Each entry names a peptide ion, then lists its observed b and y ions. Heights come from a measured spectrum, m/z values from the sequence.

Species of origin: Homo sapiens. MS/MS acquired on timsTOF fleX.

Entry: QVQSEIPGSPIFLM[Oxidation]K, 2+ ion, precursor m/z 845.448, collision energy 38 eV
productMz 851.470 height 65 annotation y_7
productMz 908.491 height 35 annotation y_8
productMz 926.458 height 35 annotation b_9
productMz 1005.544 height 1000 annotation y_9
productMz 1118.628 height 29 annotation y_10
productMz 1136.595 height 41 annotation b_11

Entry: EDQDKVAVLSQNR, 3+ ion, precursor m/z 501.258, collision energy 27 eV
productMz 716.405 height 442 annotation y_6
productMz 786.363 height 692 annotation b_7
productMz 787.442 height 212 annotation y_7
productMz 885.431 height 1000 annotation b_8
productMz 1014.605 height 442 annotation y_9

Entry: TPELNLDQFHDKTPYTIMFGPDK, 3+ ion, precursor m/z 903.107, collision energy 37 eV
productMz 900.434 height 477 annotation b_15^2
productMz 962.967 height 723 annotation y_16^2
productMz 1071.518 height 154 annotation y_9
productMz 1073.020 height 1000 annotation b_18^2
productMz 1134.044 height 523 annotation y_19^2
productMz 1168.571 height 785 annotation y_10

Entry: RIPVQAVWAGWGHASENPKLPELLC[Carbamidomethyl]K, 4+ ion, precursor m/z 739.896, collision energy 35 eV
productMz 665.409 height 133 annotation b_6
productMz 759.407 height 482 annotation y_6
productMz 846.941 height 626 annotation y_15^2
productMz 872.491 height 410 annotation y_7
productMz 930.469 height 398 annotation b_17^2
productMz 939.980 height 1000 annotation y_16^2
productMz 950.557 height 277 annotation b_8
productMz 968.491 height 783 annotation y_17^2
productMz 978.995 height 554 annotation b_18^2
productMz 1004.009 height 337 annotation y_18^2
productMz 1021.594 height 783 annotation b_9
productMz 1043.042 height 458 annotation b_19^2
productMz 1078.616 height 120 annotation b_10
productMz 1097.049 height 458 annotation y_19^2
productMz 1097.639 height 723 annotation y_9
productMz 1099.584 height 843 annotation b_20^2
productMz 1146.583 height 482 annotation y_20^2
productMz 1182.102 height 120 annotation y_21^2